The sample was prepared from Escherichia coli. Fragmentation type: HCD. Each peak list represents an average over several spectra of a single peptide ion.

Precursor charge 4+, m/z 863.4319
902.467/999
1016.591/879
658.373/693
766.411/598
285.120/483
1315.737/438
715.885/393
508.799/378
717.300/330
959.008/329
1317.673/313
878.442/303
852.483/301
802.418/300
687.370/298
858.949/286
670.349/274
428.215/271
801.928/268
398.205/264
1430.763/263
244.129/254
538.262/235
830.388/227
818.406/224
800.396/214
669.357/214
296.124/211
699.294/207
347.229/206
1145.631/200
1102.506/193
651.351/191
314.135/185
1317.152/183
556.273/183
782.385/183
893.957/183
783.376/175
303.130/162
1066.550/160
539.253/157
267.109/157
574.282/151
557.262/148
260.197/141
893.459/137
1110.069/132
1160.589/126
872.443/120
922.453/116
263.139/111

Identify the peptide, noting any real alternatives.
1. NSTLSALMPSETSSQISNATN[Deamidated]GIEPPRGYVSIK (confidence 0.99)

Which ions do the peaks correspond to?
260.197 y2
347.229 y3
1016.591 y9
508.799 y9^2
1145.631 y10
1315.737 y12
658.373 y12^2
1430.763 y13
715.885 y13^2
766.411 y14^2
801.928 y15^2
858.949 y16^2
902.467 y17^2
959.008 y18^2
1066.550 y20^2
1110.069 y21^2
1160.589 y22^2
1317.152 y25^2
878.442 y25^3
303.130 b3
574.282 b6
687.370 b7
818.406 b8
893.459 y17-18^2
893.957 y17-17^2
285.120 b3-18
398.205 b4-18
556.273 b6-18
557.262 b6-17
669.357 b7-18
800.396 b8-18
263.139 int(YV)
296.124 int(PSE-18)
314.135 int(PSE)
802.418 y15^2+i
1317.673 y25^2+i

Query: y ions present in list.
y2, y3, y9, y10, y12, y13, y14, y15, y16, y17, y18, y20, y21, y22 and y25.

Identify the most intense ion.
The peak at m/z 902.467 comes from y17^2, that is, the last 17 residues (SNATNGIEPPRGYVSIK), charge 2+.

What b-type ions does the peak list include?
b3, b6, b7 and b8.

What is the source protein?
Ribonucleoside-diphosphate reductase 1 subunit alpha (nrdA, P00452), residues 613 to 645.